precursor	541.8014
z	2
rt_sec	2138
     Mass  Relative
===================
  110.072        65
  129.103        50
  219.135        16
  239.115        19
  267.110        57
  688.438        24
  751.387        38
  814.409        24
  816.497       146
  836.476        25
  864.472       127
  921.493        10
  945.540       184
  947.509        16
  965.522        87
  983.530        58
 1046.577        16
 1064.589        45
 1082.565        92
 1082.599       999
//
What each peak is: 1082.599 = precursor+ | 945.540 = y8+ | 816.497 = y7+ | 864.472 = b7+ | 965.522 = b8+ | 110.072 = immonium H | 267.110 = b2+ | 751.387 = b6+ | 836.476 = a7+ | 688.438 = y6+ | 239.115 = a2+ | 219.135 = y2+ | 947.509 = b8-H2O+
Top candidate: HEQSRIITV 99%
Calculated monoisotopic mass: 1081.5880 Da | Backbone bonds with an ion: 6 of 8 | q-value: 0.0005 | Protein's organism: Homo sapiens | Residues whose order the peaks leave open: S4-I6

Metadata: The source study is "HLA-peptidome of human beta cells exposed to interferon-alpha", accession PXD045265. The sample comes from Homo sapiens. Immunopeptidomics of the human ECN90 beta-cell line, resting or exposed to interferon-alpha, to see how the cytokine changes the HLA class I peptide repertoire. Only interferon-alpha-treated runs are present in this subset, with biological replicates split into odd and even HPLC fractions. Experimental condition: strain: ECN90 beta-cell line; material: pancreatic beta cells; treatment: interferon-alpha; fraction: odd HPLC fractions pool. These are peptides measured without any protease digest. The peptides were measured on Q Exactive HF.